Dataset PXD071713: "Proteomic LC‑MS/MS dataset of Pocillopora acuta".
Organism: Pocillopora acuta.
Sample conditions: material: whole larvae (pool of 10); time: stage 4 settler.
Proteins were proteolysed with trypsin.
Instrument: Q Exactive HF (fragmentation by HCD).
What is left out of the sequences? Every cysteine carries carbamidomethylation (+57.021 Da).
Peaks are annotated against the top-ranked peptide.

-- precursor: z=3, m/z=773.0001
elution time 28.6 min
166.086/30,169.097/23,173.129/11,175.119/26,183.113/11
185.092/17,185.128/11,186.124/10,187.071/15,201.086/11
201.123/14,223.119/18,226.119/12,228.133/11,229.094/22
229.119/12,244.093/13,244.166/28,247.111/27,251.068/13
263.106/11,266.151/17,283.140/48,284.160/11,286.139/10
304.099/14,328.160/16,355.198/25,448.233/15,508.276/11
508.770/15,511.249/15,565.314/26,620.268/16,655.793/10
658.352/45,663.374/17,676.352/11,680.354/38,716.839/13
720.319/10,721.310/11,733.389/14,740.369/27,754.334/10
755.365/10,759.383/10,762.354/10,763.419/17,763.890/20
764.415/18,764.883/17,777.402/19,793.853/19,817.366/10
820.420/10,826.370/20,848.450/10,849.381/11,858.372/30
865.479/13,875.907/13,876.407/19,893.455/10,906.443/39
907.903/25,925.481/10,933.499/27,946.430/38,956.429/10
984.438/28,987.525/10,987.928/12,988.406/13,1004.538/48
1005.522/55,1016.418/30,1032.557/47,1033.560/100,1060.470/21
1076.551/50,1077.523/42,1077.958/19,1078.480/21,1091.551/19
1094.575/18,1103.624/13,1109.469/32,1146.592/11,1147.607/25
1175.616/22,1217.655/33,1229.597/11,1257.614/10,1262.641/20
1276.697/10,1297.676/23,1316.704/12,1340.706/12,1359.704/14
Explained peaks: 175.119 is y1 | 448.233 is y3 | 676.352 is y5 | 655.793 is y10^2+ | 720.319 is y11^2+ | 793.853 is y12^2+ | 858.372 is y13^2+ | 907.903 is y14^2+ | 987.928 is y15^2+ | 1016.418 is y16^2+ | 1109.469 is y18^2+ | 286.139 is b3 | 759.383 is y6-CH4SO | 826.370 is y13-CH4SO^2+ | 849.381 is y13-H2O^2+ | 875.907 is y14-CH4SO^2+ | 984.438 is y16-CH4SO^2+ | 876.407 is y14-CH4SO^2+ 13C
Proposed sequence: VGEGCVEFESREDM[Oxidation]LDCLR
Posterior probability: 0.90
Modified residues: oxidation on M14
Elemental formula: C93H149N27O36S3
Matched intensity: 16%
Bond coverage: 11 of 18
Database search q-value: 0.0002
Precursor neutral mass: 2315.978 Da
Order not fixed by the main ion series: G2-E3, S10-M14, L15-D16, C17-L18